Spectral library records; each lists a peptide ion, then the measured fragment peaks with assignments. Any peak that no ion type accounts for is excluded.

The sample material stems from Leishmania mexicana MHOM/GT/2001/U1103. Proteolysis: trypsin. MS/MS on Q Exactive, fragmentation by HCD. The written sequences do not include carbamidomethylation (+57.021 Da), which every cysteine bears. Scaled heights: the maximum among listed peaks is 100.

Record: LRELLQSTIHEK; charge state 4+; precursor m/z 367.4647
```
187.144   14 (internal TI-CO)
197.129   6 (internal TI-H2O)
215.139   5 (internal TI)
239.114   14 (internal HE-CO)
242.150   5 (internal LQ)
249.098   14 (internal HE-H2O)
251.150   17 (internal IH)
253.166   61 (b_2-NH3)
258.144   31 (y_2-H2O)
267.109   44 (internal HE)
270.192   35 (b_2)
276.155   19 (y_2)
286.151   7 (internal RE)
352.199   8 (internal TIH)
371.240   66 (a_3)
380.192   10 (internal IHE)
382.208   11 (b_3-NH3)
395.202   10 (y_3-H2O)
399.235   100 (b_3)
412.716   7 (y_7-H2O 2+)
413.214   76 (y_3)
439.233   5 (internal STIH)
484.324   74 (a_4)
495.288   5 (b_4-NH3)
512.319   100 (b_4)
526.299   21 (y_4)
597.407   16 (a_5)
625.404   14 (b_5)
627.341   11 (y_5)
714.376   11 (y_6)
825.412   6 (y_7-NH3)
```
Reliability: firm

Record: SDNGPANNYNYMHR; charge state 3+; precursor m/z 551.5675
```
203.066   32 (b_2)
229.093   5 (internal NN)
250.119   14 (internal NY-CO)
278.115   14 (internal NY)
283.140   24 (internal PAN)
295.152   19 (y_2-NH3)
299.099   6 (b_3-H2O)
312.178   52 (y_2)
392.155   16 (internal NNY)
443.219   55 (y_3)
606.282   62 (y_4)
703.298   19 (y_5-NH3)
720.325   100 (y_5)
866.362   12 (y_6-NH3)
883.386   61 (y_6)
980.406   16 (y_7-NH3)
997.428   47 (y_7)
1094.439   19 (y_8-NH3)
1111.476   44 (y_8)
1165.489   9 (y_9-NH3)
1182.503   29 (y_9)
```
Reliability: firm

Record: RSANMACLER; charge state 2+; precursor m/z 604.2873
```
227.112   11 (b_2-NH3)
232.075   3 (internal AC)
243.133   3 (internal LE)
246.126   8 (internal CL-CO)
273.119   3 (internal SAN)
274.121   4 (internal CL)
287.135   10 (y_2-NH3)
304.161   7 (y_2)
315.176   4 (b_3)
316.152   8 (b_6 2+)
400.218   7 (y_3-NH3)
403.166   3 (internal CLE)
412.194   4 (b_4-NH3)
417.246   7 (y_3)
429.222   16 (b_4)
532.265   13 (a_5)
543.231   10 (b_5-NH3)
560.258   30 (b_5)
577.273   10 (y_4)
595.284   15 (precursor-H2O 2+)
595.774   100 (precursor-NH3 2+)
614.271   15 (b_6-NH3)
631.297   51 (b_6)
648.313   21 (y_5)
763.334   16 (a_7)
774.299   17 (b_7-NH3)
779.350   12 (y_6)
791.329   45 (b_7)
876.413   37 (a_8)
887.383   4 (b_8-NH3)
893.388   12 (y_7)
904.400   13 (b_8)
964.429   33 (y_8)
1005.459   35 (a_9)
1016.425   10 (b_9-NH3)
1033.456   31 (b_9)
1051.464   63 (y_9)
```
Reliability: firm

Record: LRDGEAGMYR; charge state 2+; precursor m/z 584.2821
```
253.166   82 (b_2-NH3)
270.192   21 (b_2)
321.155   48 (y_2-NH3)
338.179   9 (y_2)
368.192   5 (b_3-NH3)
385.218   27 (b_3)
441.172   8 (y_8-NH3 2+)
452.194   4 (y_3-NH3)
469.219   4 (y_3)
509.217   5 (y_4-NH3)
519.224   14 (y_9-NH3 2+)
526.243   20 (y_4)
527.736   15 (y_9 2+)
543.285   14 (a_5)
554.265   4 (b_5-NH3)
571.284   31 (b_5)
597.281   65 (y_5)
642.318   4 (b_6)
671.345   10 (a_7)
699.343   82 (b_7)
726.317   14 (y_6)
783.346   100 (y_7)
802.388   82 (a_8)
830.382   70 (b_8)
880.352   9 (y_8-H2O)
881.348   11 (y_8-NH3)
965.450   61 (a_9)
993.431   12 (b_9)
1037.444   37 (y_9-NH3)
```
Reliability: firm

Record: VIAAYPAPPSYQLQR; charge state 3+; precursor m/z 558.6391
```
185.092   10 (internal PS)
185.129   17 (internal IA)
185.165   37 (a_2)
195.113   3 (internal PP)
213.159   20 (b_2)
233.127   4 (internal YP-CO)
242.150   4 (internal QL)
256.166   7 (internal IAA)
261.123   10 (internal YP)
282.142   3 (internal PPS)
284.196   37 (b_3)
286.151   3 (y_2-NH3)
292.129   3 (internal YQ)
303.176   3 (y_2)
306.144   9 (internal AAY)
332.159   3 (internal AYP)
355.233   13 (b_4)
405.212   11 (internal YQL)
416.259   4 (y_3)
446.238   9 (y_7 2+)
476.212   4 (internal PSYQ)
490.301   5 (a_5)
494.764   24 (y_8 2+)
518.296   8 (b_5)
544.319   10 (y_4)
707.378   17 (y_5)
794.415   29 (y_6)
873.459   8 (y_7-H2O)
874.443   9 (y_7-NH3)
891.467   100 (y_7)
971.495   8 (y_8-NH3)
988.518   40 (y_8)
1156.609   14 (y_10)
```
Reliability: firm